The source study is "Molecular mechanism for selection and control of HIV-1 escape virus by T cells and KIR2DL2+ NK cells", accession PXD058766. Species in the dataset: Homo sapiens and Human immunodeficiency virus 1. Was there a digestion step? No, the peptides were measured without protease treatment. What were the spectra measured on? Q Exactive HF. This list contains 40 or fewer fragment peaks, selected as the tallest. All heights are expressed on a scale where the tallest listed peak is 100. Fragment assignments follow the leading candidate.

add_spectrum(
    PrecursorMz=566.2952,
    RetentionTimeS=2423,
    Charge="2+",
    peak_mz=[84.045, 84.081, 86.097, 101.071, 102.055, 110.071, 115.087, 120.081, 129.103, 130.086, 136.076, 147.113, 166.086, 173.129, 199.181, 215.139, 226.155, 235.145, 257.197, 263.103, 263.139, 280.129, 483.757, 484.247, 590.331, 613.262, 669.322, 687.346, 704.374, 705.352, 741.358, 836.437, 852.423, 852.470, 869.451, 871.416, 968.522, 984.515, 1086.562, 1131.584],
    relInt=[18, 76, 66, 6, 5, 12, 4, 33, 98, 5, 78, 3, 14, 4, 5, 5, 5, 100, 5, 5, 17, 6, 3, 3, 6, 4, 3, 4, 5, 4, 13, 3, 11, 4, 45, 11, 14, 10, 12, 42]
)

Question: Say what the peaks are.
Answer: 166.086 -> y1 | 280.129 -> y2 | 613.262 -> y5 | 741.358 -> y6 | 869.451 -> y7 | 968.522 -> y8 | 263.139 -> b2 | 852.470 -> b7 | 483.757 -> b8^2+ | 263.103 -> y2-NH3 | 852.423 -> y7-NH3 | 235.145 -> a2 | 1131.584 -> p | 257.197 -> internal-KK | 84.045 -> imm. E-H2O | 84.081 -> imm. K-NH3 | 102.055 -> imm. E | 120.081 -> imm. F | 136.076 -> imm. Y

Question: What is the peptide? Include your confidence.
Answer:
* YVKKFGENF (99%)

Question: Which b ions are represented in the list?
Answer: b2, b7 and b8.